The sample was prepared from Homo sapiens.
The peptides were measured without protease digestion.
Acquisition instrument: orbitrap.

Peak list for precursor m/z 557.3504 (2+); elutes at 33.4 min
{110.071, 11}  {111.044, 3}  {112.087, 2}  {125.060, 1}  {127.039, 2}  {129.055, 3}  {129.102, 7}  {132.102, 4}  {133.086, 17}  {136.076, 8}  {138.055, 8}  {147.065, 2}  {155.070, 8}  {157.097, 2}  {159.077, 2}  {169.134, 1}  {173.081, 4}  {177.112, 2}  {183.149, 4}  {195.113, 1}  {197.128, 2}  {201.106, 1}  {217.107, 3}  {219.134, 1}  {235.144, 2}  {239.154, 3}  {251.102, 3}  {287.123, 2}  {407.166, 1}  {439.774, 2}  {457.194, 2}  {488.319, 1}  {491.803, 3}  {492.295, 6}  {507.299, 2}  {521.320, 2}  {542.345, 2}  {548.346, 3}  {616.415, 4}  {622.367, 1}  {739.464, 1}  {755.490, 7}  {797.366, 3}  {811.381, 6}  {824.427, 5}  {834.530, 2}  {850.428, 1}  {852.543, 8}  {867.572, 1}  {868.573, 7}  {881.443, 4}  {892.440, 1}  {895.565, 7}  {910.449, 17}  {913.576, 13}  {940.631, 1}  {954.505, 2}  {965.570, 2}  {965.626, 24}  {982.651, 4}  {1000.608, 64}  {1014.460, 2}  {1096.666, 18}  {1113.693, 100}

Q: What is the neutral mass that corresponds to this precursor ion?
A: Neutral mass: 1112.686 Da; formula: (m/z − 1.00728) × 2.

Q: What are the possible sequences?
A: MPIRKIRSL (prob. 0.99)

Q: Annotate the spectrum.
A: 112.087 immonium R-NH3 | 132.102 y1 | 201.106 a2 | 219.134 y2 | 439.774 b7-NH3^2+ | 488.319 y4 | 491.803 b8^2+ | 548.346 prec-H2O^2+ | 616.415 y5 | 739.464 b6 | 755.490 y6-NH3 | 867.572 a7 | 868.573 y7-NH3 | 895.565 b7 | 965.570 b8-NH3 | 965.626 y8-NH3 | 982.651 y8 | 1113.693 prec